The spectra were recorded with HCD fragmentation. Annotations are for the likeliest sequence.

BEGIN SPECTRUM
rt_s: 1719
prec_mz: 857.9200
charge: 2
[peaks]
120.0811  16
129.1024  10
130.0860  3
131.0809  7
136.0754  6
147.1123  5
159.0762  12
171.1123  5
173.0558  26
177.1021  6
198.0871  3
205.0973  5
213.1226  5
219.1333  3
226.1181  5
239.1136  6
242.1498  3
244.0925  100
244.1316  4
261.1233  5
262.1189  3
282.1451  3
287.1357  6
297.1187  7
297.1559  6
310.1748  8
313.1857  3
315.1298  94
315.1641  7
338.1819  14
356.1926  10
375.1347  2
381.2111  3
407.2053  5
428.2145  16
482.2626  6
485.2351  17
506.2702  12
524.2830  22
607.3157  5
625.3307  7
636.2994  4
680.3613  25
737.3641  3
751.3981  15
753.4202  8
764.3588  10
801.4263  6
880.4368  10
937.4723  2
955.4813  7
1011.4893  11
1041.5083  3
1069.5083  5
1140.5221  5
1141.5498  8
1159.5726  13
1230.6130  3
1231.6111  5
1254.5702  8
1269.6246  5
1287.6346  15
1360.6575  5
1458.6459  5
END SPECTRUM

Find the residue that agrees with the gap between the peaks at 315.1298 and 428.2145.
The peaks are 113.0847 apart, matching leucine or isoleucine (L/I) with residue mass 113.0841.

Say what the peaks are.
{"219.1333": "y2 +TV", "356.1926": "y3 +H", "524.2830": "y5 +PA", "625.3307": "y6 +T", "753.4202": "y7 +K", "955.4813": "y9 +SD", "1159.5726": "y11 +GF", "1230.6130": "y12 +A", "1287.6346": "y13 +G", "173.0558": "b1 +[+43.0058]-E", "244.0925": "b2 +A", "315.1298": "b3 +A", "428.2145": "b4 +L", "485.2351": "b5 +G", "338.1819": "y3-H2O", "506.2702": "y5-H2O", "607.3157": "y6-H2O", "937.4723": "y9-H2O", "1269.6246": "y13-H2O", "297.1187": "b3-H2O", "636.2994": "b13-NH3²⁺", "287.1357": "a3", "171.1123": "int. LG", "177.1021": "int. GF-CO", "205.0973": "int. GF", "239.1136": "int. HT", "242.1498": "int. ALG", "313.1857": "int. AALG", "407.2053": "int. TPAH", "120.0811": "immonium F"}

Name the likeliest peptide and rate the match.
[+43.0058]-EAALGAGFSDKTPAHTV [firm]

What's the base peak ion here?
The peak at m/z 244.0925 is b2: the first 2 residues (EA), charge 1+.

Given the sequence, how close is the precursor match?
m/z (calc) = 857.9234; error = -3.9 ppm.